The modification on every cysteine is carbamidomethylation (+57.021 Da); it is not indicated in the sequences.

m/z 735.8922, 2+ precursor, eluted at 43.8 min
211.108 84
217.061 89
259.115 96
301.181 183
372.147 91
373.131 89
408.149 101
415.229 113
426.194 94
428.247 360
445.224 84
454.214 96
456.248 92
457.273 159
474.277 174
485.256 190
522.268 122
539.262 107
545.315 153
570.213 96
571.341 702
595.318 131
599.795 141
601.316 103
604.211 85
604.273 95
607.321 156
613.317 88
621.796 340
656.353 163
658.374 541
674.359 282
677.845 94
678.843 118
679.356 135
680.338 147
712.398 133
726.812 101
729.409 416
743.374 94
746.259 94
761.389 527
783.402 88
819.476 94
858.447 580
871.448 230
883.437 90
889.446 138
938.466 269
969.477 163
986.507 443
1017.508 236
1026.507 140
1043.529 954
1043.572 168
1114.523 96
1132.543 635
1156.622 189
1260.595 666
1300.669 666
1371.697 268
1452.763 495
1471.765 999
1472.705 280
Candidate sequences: {"VASGLGQEASPLVDK": "very high, 99%"}
Chemical formula: C63H107N17O23 | Theoretical neutral mass: 1469.7726 Da | Mass error: -1.9 ppm | Bond coverage: 10 of 14 | Measured neutral mass: 1469.770 Da
Annotation:
428.247 → b5+
522.268 → y10++
571.341 → y5+
595.318 → b7-H2O+
607.321 → y12++
658.374 → y6+
677.845 → y14-NH3++
729.409 → y7+
858.447 → y8+
969.477 → y9-NH3+
986.507 → y9+
1026.507 → y10-NH3+
1043.529 → y10+
1156.622 → y11+
1300.669 → y13+
1371.697 → y14+

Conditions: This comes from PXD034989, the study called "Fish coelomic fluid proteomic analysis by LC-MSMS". Proteolysis was carried out with trypsin. The instrument was timsTOF Pro.